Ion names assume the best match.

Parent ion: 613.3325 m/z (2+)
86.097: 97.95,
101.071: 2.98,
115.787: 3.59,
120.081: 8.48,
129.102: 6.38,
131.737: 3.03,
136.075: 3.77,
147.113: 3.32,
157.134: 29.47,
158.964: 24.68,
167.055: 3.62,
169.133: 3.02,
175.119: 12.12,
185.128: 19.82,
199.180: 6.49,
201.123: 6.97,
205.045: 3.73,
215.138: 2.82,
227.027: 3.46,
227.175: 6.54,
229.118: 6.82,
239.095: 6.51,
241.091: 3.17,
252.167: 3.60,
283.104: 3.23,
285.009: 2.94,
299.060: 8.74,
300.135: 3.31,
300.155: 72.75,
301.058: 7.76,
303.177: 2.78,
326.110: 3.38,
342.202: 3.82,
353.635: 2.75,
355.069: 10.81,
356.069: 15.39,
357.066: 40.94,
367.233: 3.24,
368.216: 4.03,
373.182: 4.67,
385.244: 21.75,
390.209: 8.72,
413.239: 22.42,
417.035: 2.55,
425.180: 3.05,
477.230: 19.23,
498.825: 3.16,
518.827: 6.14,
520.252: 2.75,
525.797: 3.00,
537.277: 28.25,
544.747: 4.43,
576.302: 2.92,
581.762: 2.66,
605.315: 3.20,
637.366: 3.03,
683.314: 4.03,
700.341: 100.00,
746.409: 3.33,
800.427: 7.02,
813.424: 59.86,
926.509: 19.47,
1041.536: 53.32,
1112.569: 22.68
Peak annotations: 86.097 imm L/I, 101.071 imm Q, 120.081 imm F, 136.075 imm Y, 157.134 a2, 175.119 y1, 185.128 b2, 199.180 int LI-28, 201.123 int DL-28, 227.175 int LI, 229.118 int DL, 300.155 b3, 303.177 y2, 342.202 int DLI, 373.182 y3-17, 385.244 a4, 390.209 y3, 413.239 b4, 520.252 y4-17, 537.277 y4, 683.314 y5-17, 700.341 y5, 813.424 y6, 926.509 y7, 1041.536 y8, 1112.569 y9
Proposed sequence: IADLIYFSQR [very strong, 99%]
Mods: none; Chemical formula: C57H88N14O16; Calculated mass: 1224.6503 Da; Explained intensity: 72%

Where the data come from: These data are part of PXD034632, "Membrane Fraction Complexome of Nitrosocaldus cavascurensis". Sample from Candidatus Nitrosocaldus cavascurensis. Experimental condition: material: cell membrane fraction; medium: freshwater medium with 1 mM ammonium chloride and 1 mM pyruvate; setting: bioreactor batch culture at 68 °C, pH 7.0; extract: n-dodecyl-beta-D-maltoside solubilized membrane proteins, blue-native PAGE gel bands. The digestion used trypsin. Data were collected on Q Exactive HF. These are deconvoluted peaks, so an ion of higher charge, the precursor included, can appear at its 1+ m/z.